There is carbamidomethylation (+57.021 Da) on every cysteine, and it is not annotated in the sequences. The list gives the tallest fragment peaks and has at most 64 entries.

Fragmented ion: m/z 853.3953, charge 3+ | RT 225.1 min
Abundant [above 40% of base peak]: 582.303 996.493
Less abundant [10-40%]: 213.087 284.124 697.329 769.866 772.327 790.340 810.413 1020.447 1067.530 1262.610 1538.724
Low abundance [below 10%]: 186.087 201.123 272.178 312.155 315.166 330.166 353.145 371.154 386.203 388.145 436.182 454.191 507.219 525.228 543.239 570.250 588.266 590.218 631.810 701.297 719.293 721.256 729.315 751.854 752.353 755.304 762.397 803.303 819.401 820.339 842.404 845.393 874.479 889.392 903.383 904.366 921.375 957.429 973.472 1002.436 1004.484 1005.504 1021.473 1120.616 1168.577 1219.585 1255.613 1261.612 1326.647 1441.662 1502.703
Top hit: SINASDMAMVPDASTAWIDPFYR, probability 0.99
Modifications: none
Monoisotopic mass: 2557.1617 Da
Mass error: +0.9 ppm
Backbone bonds with an ion: 16 of 22
Precursor neutral mass: 2557.164 Da
Order not shown by the fragments: S1-I2, S5-D6, M7-A8, P20-R23
Identified fragments:
* 186.087 = internal-NA
* 201.123 = b2
* 213.087 = internal-PD
* 284.124 = internal-PDA
* 312.155 = internal-VPD
* 315.166 = b3
* 371.154 = internal-PDAS
* 386.203 = b4
* 388.145 = internal-NASD
* 543.239 = internal-PDASTA
* 570.250 = b6-18
* 582.303 = y4
* 588.266 = b6
* 697.329 = y5
* 701.297 = b7-18
* 769.866 = y13^2
* 772.327 = b8-18
* 790.340 = b8
* 810.413 = y6
* 819.401 = y14^2
* 921.375 = b9
* 996.493 = y7
* 1002.436 = b10-18
* 1020.447 = b10
* 1067.530 = y8
* 1168.577 = y9
* 1255.613 = y10
* 1326.647 = y11
* 1441.662 = y12
* 1538.724 = y13

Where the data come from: Experimental condition: organism: Synechococcus; treatment: cyanophage infection. Proteolytic enzyme: trypsin. The mass spectrometer used was Q Exactive, with HCD as the fragmentation method.